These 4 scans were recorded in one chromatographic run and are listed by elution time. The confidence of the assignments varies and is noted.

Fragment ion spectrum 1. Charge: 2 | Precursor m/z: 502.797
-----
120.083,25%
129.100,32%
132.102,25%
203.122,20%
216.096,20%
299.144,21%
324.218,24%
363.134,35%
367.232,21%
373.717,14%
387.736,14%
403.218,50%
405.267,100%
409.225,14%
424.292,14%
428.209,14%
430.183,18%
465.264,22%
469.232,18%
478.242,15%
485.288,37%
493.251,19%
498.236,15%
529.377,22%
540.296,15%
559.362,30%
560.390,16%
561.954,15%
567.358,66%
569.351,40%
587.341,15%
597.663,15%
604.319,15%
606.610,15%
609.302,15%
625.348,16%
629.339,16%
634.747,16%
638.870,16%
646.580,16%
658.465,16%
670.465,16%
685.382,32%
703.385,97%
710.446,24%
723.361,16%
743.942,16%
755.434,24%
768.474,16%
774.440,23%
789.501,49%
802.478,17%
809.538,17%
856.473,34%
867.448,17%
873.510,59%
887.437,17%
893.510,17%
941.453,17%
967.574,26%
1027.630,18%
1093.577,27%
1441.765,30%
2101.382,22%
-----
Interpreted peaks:
132.102 y(1)+
216.096 b(2)+
363.134 b(3)+
529.377 y(5)+
604.319 b(5)+
685.382 b(6)-H2O+
703.385 b(6)+
789.501 y(7)+
802.478 b(7)+
856.473 b(8)-NH3+
873.510 b(8)+
Potential peptides:
1) TNM[+15.9949]LKVVAL, 95%
Bond coverage: 7 of 8 | Organism: Homo sapiens

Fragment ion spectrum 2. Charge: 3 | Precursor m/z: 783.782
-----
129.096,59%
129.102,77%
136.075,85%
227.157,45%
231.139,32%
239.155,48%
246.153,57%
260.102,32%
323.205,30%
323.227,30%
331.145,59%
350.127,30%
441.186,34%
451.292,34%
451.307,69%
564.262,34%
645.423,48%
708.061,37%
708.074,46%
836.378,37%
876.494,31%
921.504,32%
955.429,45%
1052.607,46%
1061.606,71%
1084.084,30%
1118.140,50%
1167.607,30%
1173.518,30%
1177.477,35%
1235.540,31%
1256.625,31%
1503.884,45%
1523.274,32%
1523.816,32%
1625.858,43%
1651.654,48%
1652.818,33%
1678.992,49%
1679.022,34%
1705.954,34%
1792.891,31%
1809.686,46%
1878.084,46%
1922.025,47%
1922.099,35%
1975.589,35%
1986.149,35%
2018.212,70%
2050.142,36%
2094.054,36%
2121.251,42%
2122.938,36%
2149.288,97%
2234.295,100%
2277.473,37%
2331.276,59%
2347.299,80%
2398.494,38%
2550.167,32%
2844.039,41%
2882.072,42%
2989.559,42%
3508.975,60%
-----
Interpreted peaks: -
Potential peptides: no reliable match

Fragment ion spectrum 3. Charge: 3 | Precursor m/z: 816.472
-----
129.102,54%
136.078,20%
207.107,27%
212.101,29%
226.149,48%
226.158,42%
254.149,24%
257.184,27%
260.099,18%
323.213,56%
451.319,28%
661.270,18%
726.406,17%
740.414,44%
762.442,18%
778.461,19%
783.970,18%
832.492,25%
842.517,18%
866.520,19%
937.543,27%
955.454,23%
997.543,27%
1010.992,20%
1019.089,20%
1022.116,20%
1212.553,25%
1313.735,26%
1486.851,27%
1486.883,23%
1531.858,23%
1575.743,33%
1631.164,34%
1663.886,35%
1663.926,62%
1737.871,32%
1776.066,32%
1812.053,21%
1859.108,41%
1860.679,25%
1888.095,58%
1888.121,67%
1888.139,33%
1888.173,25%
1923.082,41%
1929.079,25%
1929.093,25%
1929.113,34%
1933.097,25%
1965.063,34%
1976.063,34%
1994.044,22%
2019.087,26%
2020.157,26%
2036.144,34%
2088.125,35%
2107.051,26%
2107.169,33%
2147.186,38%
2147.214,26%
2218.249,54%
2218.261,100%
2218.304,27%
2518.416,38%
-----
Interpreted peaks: -
Potential peptides: none found

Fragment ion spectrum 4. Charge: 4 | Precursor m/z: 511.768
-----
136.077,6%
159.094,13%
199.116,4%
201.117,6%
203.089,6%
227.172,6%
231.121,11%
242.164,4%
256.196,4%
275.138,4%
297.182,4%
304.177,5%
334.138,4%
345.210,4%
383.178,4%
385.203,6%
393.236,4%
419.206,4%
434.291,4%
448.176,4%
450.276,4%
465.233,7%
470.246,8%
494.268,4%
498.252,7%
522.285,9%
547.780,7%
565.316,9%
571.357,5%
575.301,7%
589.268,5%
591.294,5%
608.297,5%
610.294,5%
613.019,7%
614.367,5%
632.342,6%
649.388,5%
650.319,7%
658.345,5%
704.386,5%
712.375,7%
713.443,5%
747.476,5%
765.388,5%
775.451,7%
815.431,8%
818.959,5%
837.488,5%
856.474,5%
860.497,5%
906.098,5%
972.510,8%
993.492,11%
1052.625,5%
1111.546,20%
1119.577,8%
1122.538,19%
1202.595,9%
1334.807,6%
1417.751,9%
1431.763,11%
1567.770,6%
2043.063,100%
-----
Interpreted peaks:
159.094 imm W
334.138 y(2)+
522.285 b(4)+
610.294 b(10)++
658.345 b(11)-NH3++
712.375 y(5)+
765.388 b(6)+
993.492 b(8)+
1122.538 b(9)+
1202.595 b(10)-NH3+
Potential peptides:
1) RVEHWGLDEPLLKHWE, 90%
Bond coverage: 7 of 15 | Organism: Homo sapiens

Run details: Species: Homo sapiens. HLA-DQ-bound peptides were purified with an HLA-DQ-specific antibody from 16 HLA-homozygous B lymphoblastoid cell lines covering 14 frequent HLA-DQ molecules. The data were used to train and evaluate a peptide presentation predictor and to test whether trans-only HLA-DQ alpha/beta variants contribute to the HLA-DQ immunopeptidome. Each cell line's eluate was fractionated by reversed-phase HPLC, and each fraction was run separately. Recorded for this sample: run type: fraction series; strain: IHW09023; material: HLA-homozygous B lymphoblastoid cells; medium: RPMI with 15% fetal bovine serum and sodium pyruvate; extract: HLA-DQ-bound peptides (SPVL3 antibody affinity eluate); fraction: RP-HPLC fraction 23. No protease step here; the peptides were measured undigested. For these measurements the instrument was TripleTOF 5600.